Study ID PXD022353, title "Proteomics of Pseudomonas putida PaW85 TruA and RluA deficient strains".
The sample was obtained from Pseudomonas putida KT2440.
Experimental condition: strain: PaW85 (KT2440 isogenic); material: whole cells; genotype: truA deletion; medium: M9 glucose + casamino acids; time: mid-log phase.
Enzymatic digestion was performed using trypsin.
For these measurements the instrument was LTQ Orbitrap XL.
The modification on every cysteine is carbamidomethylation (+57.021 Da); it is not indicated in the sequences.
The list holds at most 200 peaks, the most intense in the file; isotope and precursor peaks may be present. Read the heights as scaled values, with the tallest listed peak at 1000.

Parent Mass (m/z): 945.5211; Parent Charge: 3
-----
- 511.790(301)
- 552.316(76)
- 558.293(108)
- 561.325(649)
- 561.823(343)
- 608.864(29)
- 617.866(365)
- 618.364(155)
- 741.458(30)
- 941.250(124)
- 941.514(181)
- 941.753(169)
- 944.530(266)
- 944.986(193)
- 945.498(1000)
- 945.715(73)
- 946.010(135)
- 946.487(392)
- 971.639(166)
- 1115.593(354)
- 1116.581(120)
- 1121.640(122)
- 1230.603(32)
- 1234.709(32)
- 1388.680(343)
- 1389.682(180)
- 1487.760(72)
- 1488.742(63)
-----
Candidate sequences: {"QQGLRTPGLAVILVGTDPASQVYVSHK": "good"}
Calculated mass: 2833.5450 Da | Error: -1.3 ppm | Intensity explained: 52% | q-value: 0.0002 | Organism: Pseudomonas putida | Residues the ladder does not order: Q1-A10, G15-T16, P18-K27
Assigned peaks: y10 = 1115.593 | y10++ = 558.293 | y11 +D = 1230.603 | y13 +GT = 1388.680 | y14 +V = 1487.760 | b10++ = 511.790 | b11 +V = 1121.640 | b11++ = 561.325 | b12 +I = 1234.709 | b12++ = 617.866 | b11-H2O++ = 552.316 | b12-H2O++ = 608.864 | b11++ iso1 = 561.823 | b12++ iso1 = 618.364 | y13 iso1 = 1389.682